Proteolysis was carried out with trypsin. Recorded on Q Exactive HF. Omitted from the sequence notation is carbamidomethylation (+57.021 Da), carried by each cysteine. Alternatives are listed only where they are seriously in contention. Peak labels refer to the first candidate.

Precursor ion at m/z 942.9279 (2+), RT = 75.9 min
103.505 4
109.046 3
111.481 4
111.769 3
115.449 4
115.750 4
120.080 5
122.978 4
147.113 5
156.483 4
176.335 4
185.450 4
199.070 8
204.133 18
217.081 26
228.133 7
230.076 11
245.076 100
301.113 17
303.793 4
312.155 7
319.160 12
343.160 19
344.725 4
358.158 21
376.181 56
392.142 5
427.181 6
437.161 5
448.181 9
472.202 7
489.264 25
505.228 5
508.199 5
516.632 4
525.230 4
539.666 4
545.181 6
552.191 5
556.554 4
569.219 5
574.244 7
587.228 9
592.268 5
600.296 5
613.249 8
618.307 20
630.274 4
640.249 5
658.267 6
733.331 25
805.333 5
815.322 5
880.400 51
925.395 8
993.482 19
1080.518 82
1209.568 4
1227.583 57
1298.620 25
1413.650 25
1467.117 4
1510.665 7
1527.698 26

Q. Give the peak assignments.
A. 147.113 (y1 +K), 204.133 (y2 +G), 319.160 (y3 +D), 376.181 (y4 +G), 489.264 (y5 +I), 618.307 (y6 +E), 733.331 (y7 +D), 880.400 (y8 +F), 993.482 (y9 +L), 1080.518 (y10 +S), 1227.583 (y11 +F), 1298.620 (y12 +A), 1413.650 (y13 +D), 1527.698 (y14 +N), 245.076 (b2 +DE), 358.158 (b3 +I), 472.202 (b4 +N), 587.228 (b5 +D), 658.267 (b6 +A), 805.333 (b7 +F), 600.296 (y6-H2O), 1209.568 (y11-H2O), 1510.665 (y14-NH3), 569.219 (b5-H2O), 640.249 (b6-H2O), 217.081 (a2), 630.274 (a6), 228.133 (internal IN), 230.076 (internal ND), 301.113 (internal NDA), 343.160 (internal IND), 392.142 (internal FDE), 448.181 (internal NDAF), 505.228 (internal LFDE), 120.080 (F immonium)

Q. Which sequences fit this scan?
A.
1. DEINDAFSLFDEIGDGK (99%)

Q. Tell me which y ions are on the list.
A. y1, y2, y3, y4, y5, y6, y7, y8, y9, y10, y11, y12, y13 and y14.